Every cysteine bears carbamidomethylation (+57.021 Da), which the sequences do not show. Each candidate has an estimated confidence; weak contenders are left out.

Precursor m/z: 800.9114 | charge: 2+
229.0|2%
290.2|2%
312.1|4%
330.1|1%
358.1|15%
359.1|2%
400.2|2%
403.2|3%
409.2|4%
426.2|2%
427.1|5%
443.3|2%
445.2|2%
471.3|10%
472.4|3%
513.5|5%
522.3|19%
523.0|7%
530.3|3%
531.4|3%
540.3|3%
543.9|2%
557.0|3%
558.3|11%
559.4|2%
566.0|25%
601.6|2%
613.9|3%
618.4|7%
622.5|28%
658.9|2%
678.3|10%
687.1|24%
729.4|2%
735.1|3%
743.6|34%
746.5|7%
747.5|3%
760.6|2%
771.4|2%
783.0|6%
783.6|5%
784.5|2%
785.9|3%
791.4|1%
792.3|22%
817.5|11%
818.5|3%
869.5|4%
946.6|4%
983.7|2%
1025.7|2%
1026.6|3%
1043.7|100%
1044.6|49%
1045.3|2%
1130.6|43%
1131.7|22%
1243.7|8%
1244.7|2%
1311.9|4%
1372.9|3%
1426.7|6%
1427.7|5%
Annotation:
* 290.2 = y2
* 403.2 = y3
* 531.4 = y4
* 618.4 = y5
* 746.5 = y6
* 817.5 = y7
* 409.2 = y7++
* 946.6 = y8
* 1043.7 = y9
* 522.3 = y9++
* 1130.6 = y10
* 566.0 = y10++
* 1243.7 = y11
* 622.5 = y11++
* 1372.9 = y12
* 687.1 = y12++
* 743.6 = y13++
* 358.1 = b3
* 471.3 = b4
* 558.3 = b5
* 1426.7 = b13
* 729.4 = y6-NH3
* 1026.6 = y9-NH3
* 540.3 = b5-H2O
* 530.3 = a5
* 792.3 = precursor-H2O++
* 359.1 = b3 M+1
* 472.4 = b4 M+1
* 559.4 = b5 M+1
* 747.5 = y6 M+1
* 818.5 = y7 M+1
* 1044.6 = y9 M+1
* 1131.7 = y10 M+1
* 1244.7 = y11 M+1
* 1427.7 = b13 M+1
First choice: DIELSPEAQSKIDR (99%)
Molecular formula: C67H113N19O26
Monoisotopic mass: 1599.8104 Da
Precursor error: -1.4 ppm
Intensity explained: 85%
Taxon: Mus musculus
Measured neutral mass: 1599.808 Da

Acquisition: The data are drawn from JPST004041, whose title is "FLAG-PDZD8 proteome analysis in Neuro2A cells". Origin (species): Mus musculus. Proteolytic enzyme: trypsin. Instrument | LTQ Orbitrap. Fragment masses are of low resolution, good to about 0.5 m/z.